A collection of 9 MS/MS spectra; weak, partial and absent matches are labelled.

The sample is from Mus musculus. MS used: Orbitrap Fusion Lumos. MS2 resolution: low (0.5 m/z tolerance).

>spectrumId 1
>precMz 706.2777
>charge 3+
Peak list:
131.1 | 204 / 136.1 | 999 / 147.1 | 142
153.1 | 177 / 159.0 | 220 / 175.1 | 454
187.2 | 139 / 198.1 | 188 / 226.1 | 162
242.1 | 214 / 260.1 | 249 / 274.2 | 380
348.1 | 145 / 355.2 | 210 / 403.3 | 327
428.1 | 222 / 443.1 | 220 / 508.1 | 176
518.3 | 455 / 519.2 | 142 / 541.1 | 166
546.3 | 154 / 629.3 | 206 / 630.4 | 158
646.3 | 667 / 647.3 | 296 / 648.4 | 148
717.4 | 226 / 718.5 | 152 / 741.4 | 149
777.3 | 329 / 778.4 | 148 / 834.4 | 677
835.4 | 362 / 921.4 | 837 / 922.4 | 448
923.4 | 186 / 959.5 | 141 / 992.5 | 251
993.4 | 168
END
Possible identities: {"SATLSSTES[Phospho]T[Phospho]ASGMQDEVR": 0.25, "SATLSS[Phospho]TES[Phospho]TASGMQDEVR": 0.15, "SATLSST[Phospho]ES[Phospho]TASGMQDEVR": 0.15, "SATLS[Phospho]STES[Phospho]TASGMQDEVR": 0.10, "something else": 0.35}
Positional isomers that this scan does not fully resolve.
Assigned peaks under the best match: {"175.1": "y1+", "274.2": "y2+", "403.3": "y3+", "518.3": "y4+", "646.3": "y5+", "834.4": "y7+", "921.4": "y8+", "992.5": "y9+", "159.0": "b2+", "260.1": "b3+", "187.2": "b4++", "629.3": "y5-NH3+", "242.1": "b3-H2O+", "355.2": "b4-H2O+", "131.1": "a2+", "777.3": "y6+ or b8+", "519.2": "y4+ M+1", "647.3": "y5+ M+1", "835.4": "y7+ M+1", "993.4": "y9+ M+1"}

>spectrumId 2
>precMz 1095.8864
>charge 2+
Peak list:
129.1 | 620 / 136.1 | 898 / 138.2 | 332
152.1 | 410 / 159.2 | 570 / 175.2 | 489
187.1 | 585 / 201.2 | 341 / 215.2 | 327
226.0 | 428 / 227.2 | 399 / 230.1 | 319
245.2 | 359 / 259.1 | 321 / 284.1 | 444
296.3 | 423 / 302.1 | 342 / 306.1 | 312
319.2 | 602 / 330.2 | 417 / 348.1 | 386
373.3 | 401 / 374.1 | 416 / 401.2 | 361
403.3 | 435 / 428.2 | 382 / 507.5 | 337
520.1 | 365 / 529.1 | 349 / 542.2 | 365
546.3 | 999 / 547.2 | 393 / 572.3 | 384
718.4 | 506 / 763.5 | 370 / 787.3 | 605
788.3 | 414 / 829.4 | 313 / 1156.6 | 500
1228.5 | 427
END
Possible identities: no confident match

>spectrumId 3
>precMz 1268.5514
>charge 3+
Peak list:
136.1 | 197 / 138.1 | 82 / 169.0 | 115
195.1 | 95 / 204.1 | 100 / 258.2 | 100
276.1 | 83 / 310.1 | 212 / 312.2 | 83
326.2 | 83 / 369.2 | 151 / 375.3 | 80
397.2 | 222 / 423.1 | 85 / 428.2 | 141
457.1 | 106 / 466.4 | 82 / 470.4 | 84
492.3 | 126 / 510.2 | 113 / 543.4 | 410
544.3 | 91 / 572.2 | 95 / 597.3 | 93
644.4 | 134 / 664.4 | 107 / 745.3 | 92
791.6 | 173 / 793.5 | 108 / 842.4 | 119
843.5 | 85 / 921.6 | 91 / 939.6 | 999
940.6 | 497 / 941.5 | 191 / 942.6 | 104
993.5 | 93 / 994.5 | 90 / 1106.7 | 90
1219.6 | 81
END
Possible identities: unassigned

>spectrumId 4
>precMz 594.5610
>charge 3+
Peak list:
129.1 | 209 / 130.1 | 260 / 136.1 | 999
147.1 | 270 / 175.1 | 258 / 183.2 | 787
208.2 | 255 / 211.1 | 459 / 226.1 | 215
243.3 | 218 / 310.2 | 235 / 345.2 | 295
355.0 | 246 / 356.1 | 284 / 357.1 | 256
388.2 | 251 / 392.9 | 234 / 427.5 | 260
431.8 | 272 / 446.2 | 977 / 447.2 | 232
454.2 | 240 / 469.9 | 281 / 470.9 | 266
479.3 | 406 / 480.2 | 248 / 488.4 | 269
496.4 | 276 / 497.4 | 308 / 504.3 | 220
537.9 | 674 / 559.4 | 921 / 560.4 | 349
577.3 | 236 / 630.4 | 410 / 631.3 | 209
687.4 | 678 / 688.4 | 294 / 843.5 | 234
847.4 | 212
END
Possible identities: {"GSHS[Phospho]QS[Phospho]SS[Phospho]PGALTLGR": 0.20, "GS[Phospho]HSQSS[Phospho]S[Phospho]PGALTLGR": 0.20, "GS[Phospho]HSQS[Phospho]SS[Phospho]PGALTLGR": 0.20, "GSHS[Phospho]QSS[Phospho]S[Phospho]PGALTLGR": 0.15, "something else": 0.25}
Positional isomers that this scan does not fully resolve.
Assigned peaks under the best match: {"175.1": "y1+", "345.2": "y3+", "446.2": "y4+", "559.4": "y5+", "630.4": "y6+", "687.4": "y7+", "392.9": "y8++", "577.3": "b5+", "427.5": "y9-H3PO4++", "479.3": "b5-H3PO4+", "447.2": "y4+ M+1", "560.4": "y5+ M+1", "631.3": "y6+ M+1", "688.4": "y7+ M+1"}

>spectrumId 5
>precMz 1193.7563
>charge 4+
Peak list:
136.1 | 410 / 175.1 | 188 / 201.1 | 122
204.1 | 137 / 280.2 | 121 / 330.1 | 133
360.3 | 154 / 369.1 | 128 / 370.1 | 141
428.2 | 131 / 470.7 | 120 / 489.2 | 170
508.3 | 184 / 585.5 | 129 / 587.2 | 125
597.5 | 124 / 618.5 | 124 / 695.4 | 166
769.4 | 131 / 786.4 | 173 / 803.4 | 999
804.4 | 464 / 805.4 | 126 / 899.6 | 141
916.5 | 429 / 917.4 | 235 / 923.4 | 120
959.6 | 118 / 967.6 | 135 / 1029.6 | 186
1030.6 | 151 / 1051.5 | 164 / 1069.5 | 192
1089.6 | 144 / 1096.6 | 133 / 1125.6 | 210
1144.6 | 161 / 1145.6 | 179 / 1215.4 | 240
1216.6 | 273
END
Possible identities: not identified

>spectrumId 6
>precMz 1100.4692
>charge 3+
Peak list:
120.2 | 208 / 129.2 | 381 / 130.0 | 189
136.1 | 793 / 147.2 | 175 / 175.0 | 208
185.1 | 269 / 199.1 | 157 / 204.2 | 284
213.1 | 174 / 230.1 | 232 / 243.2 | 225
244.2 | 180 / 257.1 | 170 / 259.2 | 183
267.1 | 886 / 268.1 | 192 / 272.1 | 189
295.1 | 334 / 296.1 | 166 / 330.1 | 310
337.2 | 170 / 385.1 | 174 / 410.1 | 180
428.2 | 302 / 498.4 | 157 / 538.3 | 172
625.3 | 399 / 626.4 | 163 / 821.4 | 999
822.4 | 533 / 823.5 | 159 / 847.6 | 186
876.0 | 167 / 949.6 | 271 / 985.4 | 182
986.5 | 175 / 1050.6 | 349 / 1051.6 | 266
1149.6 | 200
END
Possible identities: no peptide assigned

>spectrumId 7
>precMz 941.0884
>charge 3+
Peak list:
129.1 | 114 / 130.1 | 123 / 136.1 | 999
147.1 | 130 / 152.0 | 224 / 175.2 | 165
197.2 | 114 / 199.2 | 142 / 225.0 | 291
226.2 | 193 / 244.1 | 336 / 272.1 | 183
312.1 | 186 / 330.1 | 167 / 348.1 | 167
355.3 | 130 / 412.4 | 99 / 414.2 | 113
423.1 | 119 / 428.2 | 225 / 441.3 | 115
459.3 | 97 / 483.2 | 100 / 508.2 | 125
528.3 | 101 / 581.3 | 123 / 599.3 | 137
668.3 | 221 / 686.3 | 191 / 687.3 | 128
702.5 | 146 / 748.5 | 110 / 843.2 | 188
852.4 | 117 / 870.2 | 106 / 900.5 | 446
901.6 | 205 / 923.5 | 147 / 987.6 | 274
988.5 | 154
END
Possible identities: not identified

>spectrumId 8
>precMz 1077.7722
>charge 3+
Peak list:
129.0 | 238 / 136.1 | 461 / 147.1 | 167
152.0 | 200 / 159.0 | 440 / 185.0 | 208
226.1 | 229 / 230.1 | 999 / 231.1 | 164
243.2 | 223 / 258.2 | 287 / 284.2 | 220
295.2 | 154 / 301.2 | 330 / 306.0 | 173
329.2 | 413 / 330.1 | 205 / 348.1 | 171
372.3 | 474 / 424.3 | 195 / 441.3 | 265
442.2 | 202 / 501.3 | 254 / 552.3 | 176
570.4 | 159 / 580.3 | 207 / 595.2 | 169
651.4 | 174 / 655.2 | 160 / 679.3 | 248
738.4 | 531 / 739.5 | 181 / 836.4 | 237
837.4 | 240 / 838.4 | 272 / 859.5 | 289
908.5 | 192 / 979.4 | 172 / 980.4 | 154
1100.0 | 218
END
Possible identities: no peptide assigned

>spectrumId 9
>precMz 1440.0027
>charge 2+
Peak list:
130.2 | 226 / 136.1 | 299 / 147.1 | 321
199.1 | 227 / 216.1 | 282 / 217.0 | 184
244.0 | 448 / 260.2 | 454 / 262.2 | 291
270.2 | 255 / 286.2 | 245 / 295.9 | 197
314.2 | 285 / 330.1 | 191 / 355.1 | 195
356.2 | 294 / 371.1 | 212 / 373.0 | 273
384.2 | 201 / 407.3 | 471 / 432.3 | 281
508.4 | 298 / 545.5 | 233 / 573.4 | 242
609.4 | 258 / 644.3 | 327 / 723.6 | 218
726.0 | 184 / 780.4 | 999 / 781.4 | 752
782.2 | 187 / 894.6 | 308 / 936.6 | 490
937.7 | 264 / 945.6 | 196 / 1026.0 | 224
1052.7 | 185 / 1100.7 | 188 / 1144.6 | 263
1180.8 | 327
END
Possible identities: unknown